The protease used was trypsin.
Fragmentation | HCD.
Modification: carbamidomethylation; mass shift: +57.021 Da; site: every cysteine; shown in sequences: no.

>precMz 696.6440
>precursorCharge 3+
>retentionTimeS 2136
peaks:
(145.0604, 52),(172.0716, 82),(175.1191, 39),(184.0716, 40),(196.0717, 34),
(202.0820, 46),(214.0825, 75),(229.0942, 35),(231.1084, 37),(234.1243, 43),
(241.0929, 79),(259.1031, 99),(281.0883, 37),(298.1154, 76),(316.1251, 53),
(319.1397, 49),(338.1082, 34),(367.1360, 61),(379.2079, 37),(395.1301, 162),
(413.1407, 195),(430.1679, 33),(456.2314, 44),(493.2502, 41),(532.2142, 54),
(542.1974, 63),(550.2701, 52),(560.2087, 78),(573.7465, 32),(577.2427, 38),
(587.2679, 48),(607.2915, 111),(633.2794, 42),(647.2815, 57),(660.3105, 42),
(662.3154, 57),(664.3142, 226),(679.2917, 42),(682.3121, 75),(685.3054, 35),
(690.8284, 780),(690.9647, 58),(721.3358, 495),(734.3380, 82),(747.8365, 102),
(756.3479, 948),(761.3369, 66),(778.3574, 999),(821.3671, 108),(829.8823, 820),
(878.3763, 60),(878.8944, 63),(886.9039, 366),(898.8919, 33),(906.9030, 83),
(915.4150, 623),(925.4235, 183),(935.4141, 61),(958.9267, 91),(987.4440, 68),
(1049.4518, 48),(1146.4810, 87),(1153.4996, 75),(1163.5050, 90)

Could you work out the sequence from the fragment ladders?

Given a precursor m/z of 696.6440 and a charge of 3+, the neutral mass equals 2086.910 Da.

y ladder, starting at 19.018 for water plus a proton, read from the C-terminus:
y1 175.1191: +156.1013 = R
y3 379.2079: +204.0888 = perhaps F + G (order unknown)
y4 493.2502: +114.0423 = N
y5 550.2701: +57.0199 = G
y6 607.2915: +57.0214 = G
y7 664.3142: +57.0227 = G
y8 721.3358: +57.0216 = G
y9 778.3574: +57.0216 = G
y10 925.4235: +147.0661 = F
y(n) 1153.4996: +228.0761 = perhaps M + P, or N + N (order unknown)
Remaining mass between the last y ion and MH+: 934.42 = unidentified residues

With a proton (1.007) as the starting point, the b ladder from the N-terminus reads:
b(n) 172.0716: +171.0643 = perhaps G + N (order unknown)
b(n) 259.1031: +87.0315 = S
b(n) 316.1251: +57.0220 = G
b(n) 430.1679: +114.0428 = N
b(n) 577.2427: +147.0748 = F
b(n) 935.4141: +358.1714 = unidentified residues
b(n) 1049.4518: +114.0377 = possibly N, or G + G
b(n) 1163.5050: +114.0532 = N

The steps fix {171.0643}SGNF{358.1714}{114.0377}NFGGGGGN{204.0888}R, where a mass stands for residues that they leave open.

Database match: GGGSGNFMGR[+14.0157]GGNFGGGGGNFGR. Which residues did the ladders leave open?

- GGG: calculated 171.064, observed 171.0643
- MGR[+14.0157]: calculated 358.179, observed 358.1714
- GG: calculated 114.043, observed 114.0377
- FG: calculated 204.090, observed 204.0888
Total: 2086.914 Da calculated, 2086.910 Da from the precursor.

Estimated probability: 0.99
Matched peaks:
ion	m/z
y9	778.3574
y16²⁺	756.3479
y17²⁺	829.8823
y15²⁺	690.8284
y19²⁺	915.4150
y8	721.3358
y18²⁺	886.9039
y7	664.3142
b6-NH3	413.1407
y10	925.4235
y6	607.2915
y17-NH3²⁺	821.3671
y16-NH3²⁺	747.8365
b4	259.1031
y20²⁺	958.9267
b13	1163.5050
b13-NH3	1146.4810
y19-NH3²⁺	906.9030
b3	172.0716
b4-H2O	241.0929
b7-NH3	560.2087
b5-H2O	298.1154
y15-NH3²⁺	682.3121
y13	1153.4996
y21²⁺	987.4440
y9-NH3	761.3369
b10	935.4141
parent-NH3³⁺	690.9647
y7-NH3	647.2815
y14²⁺	662.3154
b5	316.1251
y5	550.2701
internal-GS	145.0604
internal-GNF	319.1397
b12	1049.4518
internal-GGS	202.0820
y4	493.2502
internal-GGS-H2O	184.0716
y1	175.1191
b7	577.2427
y3	379.2079
a4	231.1084
internal-GGN	229.0942
b6	430.1679
b13-NH3²⁺	573.7465